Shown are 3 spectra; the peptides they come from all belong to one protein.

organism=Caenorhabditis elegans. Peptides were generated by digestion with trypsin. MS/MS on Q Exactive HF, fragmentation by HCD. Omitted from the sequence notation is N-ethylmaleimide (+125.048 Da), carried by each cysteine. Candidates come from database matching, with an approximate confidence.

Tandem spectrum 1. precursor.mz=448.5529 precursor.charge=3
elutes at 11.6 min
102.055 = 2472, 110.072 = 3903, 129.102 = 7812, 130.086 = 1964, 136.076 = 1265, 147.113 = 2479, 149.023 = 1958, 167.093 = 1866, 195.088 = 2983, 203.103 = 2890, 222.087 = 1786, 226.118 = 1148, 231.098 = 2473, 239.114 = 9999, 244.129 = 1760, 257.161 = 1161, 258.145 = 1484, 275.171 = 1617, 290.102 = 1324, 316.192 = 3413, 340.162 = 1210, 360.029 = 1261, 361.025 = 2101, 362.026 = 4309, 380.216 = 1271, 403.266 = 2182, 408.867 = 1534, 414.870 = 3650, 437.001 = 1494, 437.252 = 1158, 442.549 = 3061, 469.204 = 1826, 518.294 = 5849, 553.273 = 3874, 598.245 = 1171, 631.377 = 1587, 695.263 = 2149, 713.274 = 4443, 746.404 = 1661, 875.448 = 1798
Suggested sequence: THTEEDLDKQK
Certainty: very high, 99%
Peak identities:
102.055 = 2472 immonium E, 110.072 = 3903 immonium H, 129.102 = 7812 y1-H2O, 130.086 = 1964 y1-NH3, 136.076 = 1265 ?, 147.113 = 2479 y1, 149.023 = 1958 ?, 167.093 = 1866 ?, 195.088 = 2983 ?, 203.103 = 2890 internal TE-CO, 222.087 = 1786 ?, 226.118 = 1148 ?, 231.098 = 2473 internal TE, 239.114 = 9999 b2, 244.129 = 1760 internal DK, 257.161 = 1161 y2-H2O, 258.145 = 1484 y2-NH3, 275.171 = 1617 y2, 290.102 = 1324 ?, 316.192 = 3413 y5^2, 340.162 = 1210 b3, 360.029 = 1261 ?, 361.025 = 2101 ?, 362.026 = 4309 ?, 380.216 = 1271 ?, 403.266 = 2182 y3, 408.867 = 1534 ?, 414.870 = 3650 y10^3, 437.001 = 1494 ?, 437.252 = 1158 ?, 442.549 = 3061 prec-H2O^3, 469.204 = 1826 b4, 518.294 = 5849 y4, 553.273 = 3874 y9^2, 598.245 = 1171 b5, 631.377 = 1587 y5, 695.263 = 2149 b6-H2O, 713.274 = 4443 b6, 746.404 = 1661 y6, 875.448 = 1798 y7

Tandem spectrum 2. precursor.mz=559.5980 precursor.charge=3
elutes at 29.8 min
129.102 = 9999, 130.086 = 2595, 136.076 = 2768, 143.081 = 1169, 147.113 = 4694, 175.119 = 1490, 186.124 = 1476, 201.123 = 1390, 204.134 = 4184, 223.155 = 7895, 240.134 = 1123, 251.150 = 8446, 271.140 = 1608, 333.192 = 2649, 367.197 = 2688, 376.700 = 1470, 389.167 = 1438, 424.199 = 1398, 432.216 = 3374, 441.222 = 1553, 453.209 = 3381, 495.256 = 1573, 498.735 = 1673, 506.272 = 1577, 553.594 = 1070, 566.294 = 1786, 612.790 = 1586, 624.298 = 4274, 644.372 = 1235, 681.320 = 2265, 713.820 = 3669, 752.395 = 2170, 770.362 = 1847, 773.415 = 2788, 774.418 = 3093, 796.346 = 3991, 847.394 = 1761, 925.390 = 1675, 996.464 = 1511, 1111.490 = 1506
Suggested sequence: HLSDLDDEKEQYGK
Certainty: very high, 99%
Peak identities:
129.102 = 9999 y1-H2O, 130.086 = 2595 y1-NH3, 136.076 = 2768 immonium Y, 143.081 = 1169 ?, 147.113 = 4694 y1, 175.119 = 1490 ?, 186.124 = 1476 y2-H2O, 201.123 = 1390 internal LS, 204.134 = 4184 y2, 223.155 = 7895 a2, 240.134 = 1123 ?, 251.150 = 8446 b2, 271.140 = 1608 ?, 333.192 = 2649 ?, 367.197 = 2688 y3, 376.700 = 1470 y6^2, 389.167 = 1438 ?, 424.199 = 1398 ?, 432.216 = 3374 y7-H2O^2, 441.222 = 1553 y7^2, 453.209 = 3381 b4, 495.256 = 1573 y4, 498.735 = 1673 y8^2, 506.272 = 1577 ?, 553.594 = 1070 prec-H2O^3, 566.294 = 1786 b5, 612.790 = 1586 y10^2, 624.298 = 4274 y5, 644.372 = 1235 ?, 681.320 = 2265 b6, 713.820 = 3669 y12^2, 752.395 = 2170 y6, 770.362 = 1847 y13^2, 773.415 = 2788 ?, 774.418 = 3093 ?, 796.346 = 3991 b7, 847.394 = 1761 ?, 925.390 = 1675 b8, 996.464 = 1511 y8, 1111.490 = 1506 y9

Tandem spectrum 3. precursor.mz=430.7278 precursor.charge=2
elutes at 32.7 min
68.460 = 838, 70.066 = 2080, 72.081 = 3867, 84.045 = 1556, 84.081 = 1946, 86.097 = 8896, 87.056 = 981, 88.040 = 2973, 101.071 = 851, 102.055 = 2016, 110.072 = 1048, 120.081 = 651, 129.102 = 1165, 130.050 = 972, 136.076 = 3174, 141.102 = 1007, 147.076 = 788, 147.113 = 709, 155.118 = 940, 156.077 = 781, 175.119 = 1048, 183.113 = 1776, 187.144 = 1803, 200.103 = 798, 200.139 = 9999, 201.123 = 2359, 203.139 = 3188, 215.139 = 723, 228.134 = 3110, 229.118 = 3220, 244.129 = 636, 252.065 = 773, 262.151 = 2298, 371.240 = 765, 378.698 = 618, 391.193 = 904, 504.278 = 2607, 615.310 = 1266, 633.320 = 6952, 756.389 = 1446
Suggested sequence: NIELESR
Certainty: high, 95%
Peak identities:
68.460 = 838 ?, 70.066 = 2080 ?, 72.081 = 3867 ?, 84.045 = 1556 immonium E-H2O, 84.081 = 1946 ?, 86.097 = 8896 immonium L/I, 87.056 = 981 a1, 88.040 = 2973 ?, 101.071 = 851 ?, 102.055 = 2016 immonium E, 110.072 = 1048 ?, 120.081 = 651 ?, 129.102 = 1165 ?, 130.050 = 972 ?, 136.076 = 3174 ?, 141.102 = 1007 ?, 147.076 = 788 ?, 147.113 = 709 ?, 155.118 = 940 ?, 156.077 = 781 ?, 175.119 = 1048 y1, 183.113 = 1776 ?, 187.144 = 1803 ?, 200.103 = 798 ?, 200.139 = 9999 a2, 201.123 = 2359 ?, 203.139 = 3188 ?, 215.139 = 723 ?, 228.134 = 3110 b2, 229.118 = 3220 ?, 244.129 = 636 y4-NH3^2, 252.065 = 773 ?, 262.151 = 2298 y2, 371.240 = 765 ?, 378.698 = 618 ?, 391.193 = 904 y3, 504.278 = 2607 y4, 615.310 = 1266 y5-H2O, 633.320 = 6952 y5, 756.389 = 1446 ?

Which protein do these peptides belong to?
Rootletin-like coiled-coil domain-containing protein (lfi-1, A0A5E4LWV7).